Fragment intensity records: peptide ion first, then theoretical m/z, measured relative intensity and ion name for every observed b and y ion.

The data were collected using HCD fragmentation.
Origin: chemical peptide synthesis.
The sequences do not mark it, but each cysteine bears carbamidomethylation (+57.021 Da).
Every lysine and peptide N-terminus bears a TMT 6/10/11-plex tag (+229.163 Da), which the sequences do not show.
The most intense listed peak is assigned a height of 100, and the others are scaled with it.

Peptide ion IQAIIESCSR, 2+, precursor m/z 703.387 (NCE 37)
-----
175.119 | 91 y1
262.151 | 18 y2
343.254 | 100 b1
422.182 | 10 y3
471.313 | 77 b2
509.214 | 73 y4
542.350 | 93 b3
638.256 | 16 y5
655.434 | 95 b4
751.340 | 24 y6
768.518 | 36 b5
864.424 | 13 y7
897.561 | 24 b6
935.461 | 21 y8
984.593 | 4 b7
1063.520 | 30 y9
-----

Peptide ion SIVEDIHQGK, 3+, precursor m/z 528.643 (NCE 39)
-----
281.182 | 1 y3²⁺
317.202 | 7 b1
349.711 | 34 y4²⁺
376.276 | 63 y1
406.253 | 7 y5²⁺
430.286 | 14 b2
433.297 | 62 y2
529.355 | 9 b3
561.356 | 65 y3
576.317 | 2 b8²⁺
658.397 | 9 b4
698.415 | 8 y4
773.424 | 100 b5
886.508 | 25 b6
-----

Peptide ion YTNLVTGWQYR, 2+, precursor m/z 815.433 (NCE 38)
-----
175.119 | 87 y1
338.182 | 24 y2
393.234 | 73 b1
494.281 | 32 b2
608.324 | 100 b3
652.320 | 10 y4
709.342 | 27 y5
721.408 | 96 b4
810.389 | 44 y6
820.477 | 73 b5
909.458 | 40 y7
921.524 | 35 b6
978.546 | 57 b7
1022.542 | 26 y8
1136.585 | 51 y9
1164.625 | 9 b8
1237.632 | 65 y10
1455.747 | 16 b10
-----

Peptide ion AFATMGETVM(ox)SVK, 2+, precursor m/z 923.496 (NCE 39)
-----
301.207 | 100 b1
376.276 | 93 y1
448.276 | 89 b2
475.344 | 42 y2
519.313 | 68 b3
562.376 | 46 y3
620.361 | 78 b4
709.412 | 10 y4
751.401 | 29 b5
808.422 | 24 b6
937.465 | 45 b7
1038.513 | 33 b8
1137.581 | 16 b9
-----

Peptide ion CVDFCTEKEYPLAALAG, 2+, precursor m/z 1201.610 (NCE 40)
-----
147.076 | 2 y2
390.201 | 64 b1
489.269 | 22 b2
604.296 | 100 b3
749.875 | 17 b8²⁺
751.365 | 19 b4
814.397 | 54 b9²⁺
895.928 | 28 b10²⁺
911.395 | 15 b5
944.455 | 9 b11²⁺
1000.997 | 13 b12²⁺
1012.443 | 10 b6
1036.515 | 7 b13²⁺
1141.486 | 19 b7
1627.786 | 2 b9
-----

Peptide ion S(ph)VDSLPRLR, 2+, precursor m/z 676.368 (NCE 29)
-----
175.119 | 37 y1
288.203 | 15 y2
371.240 | 7 y6²⁺
397.169 | 17 b1
478.288 | 3 y8²⁺
589.313 | 5 b8²⁺
611.264 | 68 b3
654.441 | 5 y5
741.473 | 100 y6
856.500 | 9 y7
955.568 | 10 y8
-----

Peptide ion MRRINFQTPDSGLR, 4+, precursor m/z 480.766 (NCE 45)
-----
175.119 | 74 y1
225.142 | 4 b3³⁺
259.160 | 2 b2²⁺
288.203 | 10 y2
300.852 | 11 b5³⁺
322.672 | 3 y6²⁺
337.210 | 6 b3²⁺
345.224 | 14 y3
361.211 | 4 b1
392.560 | 11 b7³⁺
393.752 | 7 b4²⁺
432.257 | 100 y4
450.774 | 20 b5²⁺
517.312 | 4 b2
524.308 | 39 b6²⁺
547.283 | 41 y5
588.337 | 11 b7²⁺
644.336 | 28 y6
745.384 | 2 y7
-----

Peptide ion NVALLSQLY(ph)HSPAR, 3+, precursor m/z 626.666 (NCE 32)
-----
175.119 | 41 y1
284.154 | 22 y5²⁺
343.209 | 49 y3
344.213 | 12 b1
405.668 | 30 y6²⁺
430.241 | 58 y4
443.282 | 24 b2
462.210 | 40 y7²⁺
514.319 | 79 b3
526.240 | 16 y8²⁺
567.300 | 65 y5
569.756 | 57 y9²⁺
626.298 | 100 y10²⁺
724.879 | 16 b10²⁺
740.487 | 63 b5
768.395 | 17 b11²⁺
810.329 | 77 y6
827.519 | 37 b6
852.440 | 9 b13²⁺
923.414 | 36 y7
955.577 | 28 b7
1068.661 | 10 b8
1138.504 | 34 y9
1311.691 | 9 b9
-----

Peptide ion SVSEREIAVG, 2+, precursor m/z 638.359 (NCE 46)
-----
175.108 | 26 y2
317.202 | 72 b1
394.727 | 83 b5²⁺
416.271 | 100 b2
459.248 | 58 b6²⁺
503.303 | 87 b3
515.790 | 25 b7²⁺
551.309 | 14 b8²⁺
632.345 | 88 b4
644.373 | 42 y6
773.415 | 9 y7
860.447 | 14 y8
917.489 | 11 b6
959.516 | 13 y9
1101.610 | 14 b8
-----